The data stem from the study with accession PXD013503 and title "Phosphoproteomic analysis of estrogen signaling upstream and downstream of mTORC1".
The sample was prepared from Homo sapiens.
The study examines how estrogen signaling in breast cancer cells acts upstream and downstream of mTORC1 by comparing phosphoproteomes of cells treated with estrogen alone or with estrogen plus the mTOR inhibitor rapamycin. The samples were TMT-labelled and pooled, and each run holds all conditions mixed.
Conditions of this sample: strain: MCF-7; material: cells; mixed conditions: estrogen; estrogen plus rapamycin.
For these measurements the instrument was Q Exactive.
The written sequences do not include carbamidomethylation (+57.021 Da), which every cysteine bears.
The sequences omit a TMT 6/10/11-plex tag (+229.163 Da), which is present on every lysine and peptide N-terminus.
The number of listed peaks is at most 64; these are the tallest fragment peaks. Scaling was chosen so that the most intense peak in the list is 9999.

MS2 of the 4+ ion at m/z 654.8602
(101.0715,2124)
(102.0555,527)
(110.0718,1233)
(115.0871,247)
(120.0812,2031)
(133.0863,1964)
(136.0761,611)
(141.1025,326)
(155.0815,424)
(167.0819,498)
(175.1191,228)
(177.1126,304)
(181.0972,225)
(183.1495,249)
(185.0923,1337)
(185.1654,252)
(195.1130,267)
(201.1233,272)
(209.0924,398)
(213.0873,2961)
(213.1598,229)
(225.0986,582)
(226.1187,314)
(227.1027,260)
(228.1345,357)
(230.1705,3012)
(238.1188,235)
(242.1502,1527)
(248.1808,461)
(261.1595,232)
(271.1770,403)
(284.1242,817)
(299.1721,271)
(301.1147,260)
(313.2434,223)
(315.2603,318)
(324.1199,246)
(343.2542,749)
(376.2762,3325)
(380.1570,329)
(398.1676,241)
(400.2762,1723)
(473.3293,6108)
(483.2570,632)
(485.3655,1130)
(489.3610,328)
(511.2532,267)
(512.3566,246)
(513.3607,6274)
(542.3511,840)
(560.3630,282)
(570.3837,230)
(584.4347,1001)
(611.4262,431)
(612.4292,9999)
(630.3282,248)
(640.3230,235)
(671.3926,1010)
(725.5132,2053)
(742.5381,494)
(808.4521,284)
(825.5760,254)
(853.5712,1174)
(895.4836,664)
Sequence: LGLVLQPDAGGLFLSHES[Phospho]PK [95%]
Modified residues: phosphorylation on S18
Theoretical neutral mass: 2615.4130 Da
Error: -0.5 ppm
Share of listed intensity explained: 84%
Bonds covered: 9 of 19
Neutral mass: 2615.412 Da
Assignments:
101.0715 Imm-Q
102.0555 Imm-E
110.0718 Imm-H
120.0812 Imm-F
185.0923 int(PD-28)
185.1654 int(LV-28)
201.1233 int(LS)
213.0873 int(PD)
213.1598 int(LV)
225.0986 int(SH)
226.1187 int(QP)
228.1345 int(GGL)
230.1705 whole tag
242.1502 int(LQ)
261.1595 int(LF)
284.1242 int(PDA)
299.1721 int(AGGL)
301.1147 int(DAGG)
315.2603 a1
343.2542 b1
376.2762 y1
398.1676 int(PDAGG)
400.2762 b2
473.3293 y2
485.3655 a3
511.2532 int(PDAGGL)
513.3607 b3
542.3511 y3-98
584.4347 a4
612.4292 b4
640.3230 y3
671.3926 y4-98
725.5132 b5
808.4521 y5-98
825.5760 a6
853.5712 b6
895.4836 y6-98